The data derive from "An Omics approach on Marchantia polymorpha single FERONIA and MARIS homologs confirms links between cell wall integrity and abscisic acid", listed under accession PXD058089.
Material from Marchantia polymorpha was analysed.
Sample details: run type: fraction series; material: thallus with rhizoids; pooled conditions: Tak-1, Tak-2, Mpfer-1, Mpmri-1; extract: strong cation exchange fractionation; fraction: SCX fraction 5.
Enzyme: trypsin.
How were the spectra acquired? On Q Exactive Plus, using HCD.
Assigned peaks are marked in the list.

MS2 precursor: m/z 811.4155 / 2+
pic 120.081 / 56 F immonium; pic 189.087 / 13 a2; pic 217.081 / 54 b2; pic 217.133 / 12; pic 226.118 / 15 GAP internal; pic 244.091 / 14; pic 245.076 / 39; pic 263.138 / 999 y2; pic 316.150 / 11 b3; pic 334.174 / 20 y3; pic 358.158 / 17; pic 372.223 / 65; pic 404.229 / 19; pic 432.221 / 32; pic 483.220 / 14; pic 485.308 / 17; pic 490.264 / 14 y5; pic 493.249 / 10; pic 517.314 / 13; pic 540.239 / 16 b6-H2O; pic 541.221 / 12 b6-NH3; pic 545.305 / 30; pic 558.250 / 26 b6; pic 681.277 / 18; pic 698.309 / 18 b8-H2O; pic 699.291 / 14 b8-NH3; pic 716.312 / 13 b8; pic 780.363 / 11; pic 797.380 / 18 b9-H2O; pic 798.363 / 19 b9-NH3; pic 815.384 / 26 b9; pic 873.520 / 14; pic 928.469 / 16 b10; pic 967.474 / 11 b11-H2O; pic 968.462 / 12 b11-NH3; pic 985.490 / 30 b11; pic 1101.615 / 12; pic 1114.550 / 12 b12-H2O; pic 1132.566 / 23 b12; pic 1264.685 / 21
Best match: SEVGNASAVLGFVGAPF (very high, 99%)
Mods: none
Molecular formula: C74H112N18O23
Calculated monoisotopic mass: 1620.8148 Da
Precursor error: +1.0 ppm
Share of listed intensity explained: 80%
Protein: Uroporphyrinogen decarboxylase (AXG93_4461s1010, A0A176WS67)
Species: Marchantia polymorpha
Measured neutral mass: 1620.816 Da